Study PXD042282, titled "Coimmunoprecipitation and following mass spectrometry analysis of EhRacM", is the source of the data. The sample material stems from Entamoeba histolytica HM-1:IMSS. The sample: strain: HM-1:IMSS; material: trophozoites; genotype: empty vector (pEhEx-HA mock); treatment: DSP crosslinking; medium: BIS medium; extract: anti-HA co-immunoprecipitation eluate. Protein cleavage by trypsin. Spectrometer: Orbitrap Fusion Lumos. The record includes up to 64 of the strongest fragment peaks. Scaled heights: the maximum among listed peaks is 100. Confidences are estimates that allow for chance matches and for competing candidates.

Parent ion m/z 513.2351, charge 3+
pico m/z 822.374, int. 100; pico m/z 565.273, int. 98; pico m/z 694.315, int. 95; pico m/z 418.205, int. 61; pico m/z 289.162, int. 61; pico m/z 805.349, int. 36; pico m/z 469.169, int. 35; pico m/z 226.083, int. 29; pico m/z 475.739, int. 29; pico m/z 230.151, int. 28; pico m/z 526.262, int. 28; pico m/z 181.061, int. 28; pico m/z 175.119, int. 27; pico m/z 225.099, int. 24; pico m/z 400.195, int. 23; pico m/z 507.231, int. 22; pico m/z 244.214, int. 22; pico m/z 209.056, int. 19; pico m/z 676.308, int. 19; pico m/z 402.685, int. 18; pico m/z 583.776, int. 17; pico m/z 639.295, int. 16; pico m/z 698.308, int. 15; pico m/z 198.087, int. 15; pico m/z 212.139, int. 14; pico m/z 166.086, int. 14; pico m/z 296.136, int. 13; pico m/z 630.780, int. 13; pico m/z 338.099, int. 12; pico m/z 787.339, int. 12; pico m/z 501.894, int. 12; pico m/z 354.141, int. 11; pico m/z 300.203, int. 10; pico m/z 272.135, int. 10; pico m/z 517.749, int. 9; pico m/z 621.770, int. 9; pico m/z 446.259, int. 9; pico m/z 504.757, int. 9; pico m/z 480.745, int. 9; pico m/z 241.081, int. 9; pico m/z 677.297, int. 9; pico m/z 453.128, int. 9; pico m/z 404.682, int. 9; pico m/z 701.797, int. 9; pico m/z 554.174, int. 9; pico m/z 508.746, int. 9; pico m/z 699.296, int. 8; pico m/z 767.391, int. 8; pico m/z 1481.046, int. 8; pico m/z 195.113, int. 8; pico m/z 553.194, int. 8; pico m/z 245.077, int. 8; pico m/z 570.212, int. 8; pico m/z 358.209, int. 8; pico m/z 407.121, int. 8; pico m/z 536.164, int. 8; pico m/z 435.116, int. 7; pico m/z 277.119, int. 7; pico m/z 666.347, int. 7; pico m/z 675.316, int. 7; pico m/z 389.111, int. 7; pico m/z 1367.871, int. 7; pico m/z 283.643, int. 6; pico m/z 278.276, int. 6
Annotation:
ion	m/z
y1	175.119
internal TK-18	212.139
b2-18	225.099
b2-17	226.083
internal TK	230.151
internal ED	245.077
y2-17	272.135
internal EF	277.119
y2	289.162
b3-18	354.141
internal TKQ	358.209
y3-18	400.195
y6-18^2	402.685
y3	418.205
b4-18	469.169
y7^2	475.739
prec-18^3	507.231
y8-17^2	517.749
y8^2	526.262
y4	565.273
b5-18	570.212
y9^2	583.776
y10-18^2	639.295
y5-18	676.308
y5	694.315
b6-18	698.308
b6-17	699.296
y6-17	805.349
y6	822.374
Call: QNEDTKQEFENR
Estimated probability: 99%
Lower-ranked matches: none
Modifications: none; Molecular formula: C62H96N20O26; Calculated monoisotopic mass: 1536.6805 Da; Precursor error: +2.0 ppm; Matched intensity: 70%; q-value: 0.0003; Order taken from the database: Q1-E3